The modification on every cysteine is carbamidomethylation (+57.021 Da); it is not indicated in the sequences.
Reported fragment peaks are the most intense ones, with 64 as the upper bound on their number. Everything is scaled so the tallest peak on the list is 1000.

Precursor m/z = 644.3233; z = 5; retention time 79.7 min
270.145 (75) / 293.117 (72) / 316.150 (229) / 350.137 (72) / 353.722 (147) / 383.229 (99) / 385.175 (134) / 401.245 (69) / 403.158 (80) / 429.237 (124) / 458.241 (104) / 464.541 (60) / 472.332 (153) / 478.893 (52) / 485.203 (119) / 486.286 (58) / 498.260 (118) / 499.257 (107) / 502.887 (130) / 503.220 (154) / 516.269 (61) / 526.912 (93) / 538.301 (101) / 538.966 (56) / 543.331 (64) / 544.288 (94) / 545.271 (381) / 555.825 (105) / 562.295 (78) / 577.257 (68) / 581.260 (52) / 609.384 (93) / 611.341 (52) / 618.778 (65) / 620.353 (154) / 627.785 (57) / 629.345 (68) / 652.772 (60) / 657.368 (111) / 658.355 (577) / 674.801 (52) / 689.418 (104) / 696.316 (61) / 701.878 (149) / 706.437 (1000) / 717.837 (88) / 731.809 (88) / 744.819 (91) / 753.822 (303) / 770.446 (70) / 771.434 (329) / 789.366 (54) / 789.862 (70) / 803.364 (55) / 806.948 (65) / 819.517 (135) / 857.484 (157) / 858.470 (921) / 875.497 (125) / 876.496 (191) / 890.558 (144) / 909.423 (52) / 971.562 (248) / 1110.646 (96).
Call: TTGIVLDSGDGVTHDVPIYEGYALPHAILR with a calcium ion in place of two protons (+37.947 Da) (unlocalised)
Confidence: 40%
Alternatives: something else (60%)
Measured neutral mass: 3216.580 Da
Fragment ions:
* 350.137 = int YEG
* 353.722 = y6^2+
* 538.301 = y14^3+
* 555.825 = y10^2+
* 609.384 = y5
* 611.341 = y11-18^2+
* 620.353 = y11^2+
* 689.418 = y6-17
* 696.316 = b14^2+
* 701.878 = y12^2+
* 706.437 = y6
* 744.819 = b15-18^2+
* 753.822 = b15^2+
* 803.364 = b16^2+
* 806.948 = y14^2+
* 819.517 = y7
* 890.558 = y8
* 1110.646 = y10

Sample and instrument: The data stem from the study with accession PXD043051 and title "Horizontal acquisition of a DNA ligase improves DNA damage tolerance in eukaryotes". The origin of the sample is Adineta vaga. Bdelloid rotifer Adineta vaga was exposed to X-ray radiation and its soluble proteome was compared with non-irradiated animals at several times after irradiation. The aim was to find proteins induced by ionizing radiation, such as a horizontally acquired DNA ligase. Recorded for this sample: material: whole animal soluble protein extract. The enzyme used for digestion was trypsin. Measured on timsTOF Pro.